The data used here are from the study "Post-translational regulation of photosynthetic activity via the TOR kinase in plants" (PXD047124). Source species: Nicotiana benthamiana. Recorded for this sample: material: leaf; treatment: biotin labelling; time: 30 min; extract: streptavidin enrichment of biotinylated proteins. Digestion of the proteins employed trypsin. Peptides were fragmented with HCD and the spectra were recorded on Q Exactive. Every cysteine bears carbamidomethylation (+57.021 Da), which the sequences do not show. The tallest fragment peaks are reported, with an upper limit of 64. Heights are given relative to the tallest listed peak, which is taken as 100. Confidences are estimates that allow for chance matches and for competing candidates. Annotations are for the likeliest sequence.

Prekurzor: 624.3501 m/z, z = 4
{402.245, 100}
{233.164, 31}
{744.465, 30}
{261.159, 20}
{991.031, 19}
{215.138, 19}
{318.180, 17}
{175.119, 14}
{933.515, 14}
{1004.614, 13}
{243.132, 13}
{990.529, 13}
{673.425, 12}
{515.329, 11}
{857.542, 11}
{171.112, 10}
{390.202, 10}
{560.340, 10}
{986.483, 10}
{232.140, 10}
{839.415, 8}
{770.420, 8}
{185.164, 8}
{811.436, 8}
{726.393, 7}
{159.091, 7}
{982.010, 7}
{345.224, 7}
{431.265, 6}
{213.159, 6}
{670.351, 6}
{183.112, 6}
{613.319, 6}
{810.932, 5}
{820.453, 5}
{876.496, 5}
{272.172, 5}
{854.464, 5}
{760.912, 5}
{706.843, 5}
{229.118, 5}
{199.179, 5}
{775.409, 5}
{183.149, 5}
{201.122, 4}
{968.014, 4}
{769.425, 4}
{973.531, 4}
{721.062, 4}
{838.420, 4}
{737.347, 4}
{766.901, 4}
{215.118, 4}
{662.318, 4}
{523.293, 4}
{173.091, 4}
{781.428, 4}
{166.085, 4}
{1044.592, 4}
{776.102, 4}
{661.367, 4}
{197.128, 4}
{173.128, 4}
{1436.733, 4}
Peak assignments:
175.119: y1
232.140: y2
345.224: y3
402.245: y4
515.329: y5
1044.592: y10
854.464: y16^2
171.112: b2
318.180: b3
431.265: b4
973.531: b9
769.425: b14^2
876.496: b16^2
933.515: b17^2
990.529: b18^2
215.118: y2-NH3
781.428: y15-NH3^2
760.912: b14-NH3^2
810.932: b15-H2O^2
811.436: b15-NH3^2
982.010: b18-NH3^2
185.164: internal VI-CO
197.128: internal TI-H2O
201.122: internal ID-CO
213.159: internal VI
215.138: internal TI
229.118: internal ID
233.164: internal LF-CO
261.159: internal LF
991.031: b18^2+i
Peptide: GLFIIDKEGVIQHSTINNLGIGR
Conf.: high, 99%
Next best: none close
Explained intensity: 61% | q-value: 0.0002 | Neutral mass: 2493.371 Da | Order not shown by the fragments: G1-L2, I5-K7, E8-G9, V10-H13, T15-I16